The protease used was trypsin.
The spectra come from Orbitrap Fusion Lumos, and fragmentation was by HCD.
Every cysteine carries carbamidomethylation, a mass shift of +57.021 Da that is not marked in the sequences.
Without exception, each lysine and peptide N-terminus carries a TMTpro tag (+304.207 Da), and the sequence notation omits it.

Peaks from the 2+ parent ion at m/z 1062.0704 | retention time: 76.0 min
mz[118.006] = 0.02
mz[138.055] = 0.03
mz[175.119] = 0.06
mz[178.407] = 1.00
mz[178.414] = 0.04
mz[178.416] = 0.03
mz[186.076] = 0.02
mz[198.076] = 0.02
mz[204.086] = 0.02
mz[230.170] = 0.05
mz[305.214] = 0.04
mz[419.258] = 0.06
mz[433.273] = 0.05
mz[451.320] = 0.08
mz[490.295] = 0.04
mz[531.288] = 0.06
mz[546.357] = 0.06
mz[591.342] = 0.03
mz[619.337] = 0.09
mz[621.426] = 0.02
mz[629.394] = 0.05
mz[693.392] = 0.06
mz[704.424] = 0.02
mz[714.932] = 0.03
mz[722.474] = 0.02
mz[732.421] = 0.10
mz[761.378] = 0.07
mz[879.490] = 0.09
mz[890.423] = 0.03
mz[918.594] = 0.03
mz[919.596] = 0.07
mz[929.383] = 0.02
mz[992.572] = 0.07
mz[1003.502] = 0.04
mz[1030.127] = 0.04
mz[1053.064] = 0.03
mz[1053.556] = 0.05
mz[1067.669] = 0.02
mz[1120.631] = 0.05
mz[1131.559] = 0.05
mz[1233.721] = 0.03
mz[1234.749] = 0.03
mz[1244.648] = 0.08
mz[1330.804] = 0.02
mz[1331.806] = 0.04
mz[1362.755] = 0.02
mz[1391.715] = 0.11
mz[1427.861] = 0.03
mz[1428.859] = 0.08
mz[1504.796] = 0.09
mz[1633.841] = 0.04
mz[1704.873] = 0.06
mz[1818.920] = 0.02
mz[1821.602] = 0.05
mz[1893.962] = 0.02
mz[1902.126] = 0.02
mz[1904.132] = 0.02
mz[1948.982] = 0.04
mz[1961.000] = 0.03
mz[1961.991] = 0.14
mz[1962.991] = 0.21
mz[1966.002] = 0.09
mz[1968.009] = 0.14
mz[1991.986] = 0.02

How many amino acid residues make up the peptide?
15 residues.

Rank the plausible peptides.
- NAELFLQLETEQVER, confident

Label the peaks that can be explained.
175.12 y1, 305.21 tag ion, 419.26 b1, 490.30 b2, 531.29 y4, 591.34 a3, 619.34 b3, 704.42 a4, 732.42 b4, 761.38 y6, 879.49 b5, 890.42 y7, 992.57 b6, 1003.50 y8, 1053.06 prec-H2O 2+, 1053.56 prec-NH3 2+, 1120.63 b7, 1131.56 y9, 1233.72 b8, 1244.65 y10, 1362.76 b9, 1391.72 y11, 1504.80 y12, 1633.84 y13, 1704.87 y14